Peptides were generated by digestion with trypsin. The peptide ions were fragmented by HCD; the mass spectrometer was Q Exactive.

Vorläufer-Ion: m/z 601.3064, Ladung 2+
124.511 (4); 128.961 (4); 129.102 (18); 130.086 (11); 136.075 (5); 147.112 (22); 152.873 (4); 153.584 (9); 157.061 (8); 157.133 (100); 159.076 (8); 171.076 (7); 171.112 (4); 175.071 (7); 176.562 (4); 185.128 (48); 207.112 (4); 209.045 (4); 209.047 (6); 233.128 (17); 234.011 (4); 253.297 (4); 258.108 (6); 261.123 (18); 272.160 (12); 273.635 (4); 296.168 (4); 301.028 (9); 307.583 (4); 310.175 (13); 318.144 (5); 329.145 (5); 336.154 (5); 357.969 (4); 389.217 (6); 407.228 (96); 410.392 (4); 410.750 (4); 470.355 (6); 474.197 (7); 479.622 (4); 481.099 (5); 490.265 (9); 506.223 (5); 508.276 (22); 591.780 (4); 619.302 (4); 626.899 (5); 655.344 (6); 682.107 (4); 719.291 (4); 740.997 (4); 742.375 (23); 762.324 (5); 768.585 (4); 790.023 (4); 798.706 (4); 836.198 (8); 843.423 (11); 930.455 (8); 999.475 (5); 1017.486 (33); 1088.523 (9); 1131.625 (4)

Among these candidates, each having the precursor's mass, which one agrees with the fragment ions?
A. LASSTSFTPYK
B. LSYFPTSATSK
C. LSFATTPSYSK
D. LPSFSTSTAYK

Best fit: A

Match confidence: 99%
Assigned peaks: 147.11 -> y1 +K; 310.18 -> y2 +Y; 407.23 -> y3 +P; 508.28 -> y4 +T; 655.34 -> y5 +F; 742.38 -> y6 +S; 843.42 -> y7 +T; 930.46 -> y8 +S; 1017.49 -> y9 +S; 1088.52 -> y10 +A; 185.13 -> b2 +LA; 272.16 -> b3 +S; 129.10 -> y1-H2O; 130.09 -> y1-NH3; 389.22 -> y3-H2O; 490.27 -> y4-H2O; 999.48 -> y9-H2O; 157.13 -> a2; 157.06 -> SS-H2O internal; 159.08 -> AS internal; 175.07 -> SS internal; 233.13 -> PY-CO internal; 261.12 -> PY internal; 318.14 -> TSF-H2O internal; 336.15 -> TSF internal; 136.08 -> immonium Y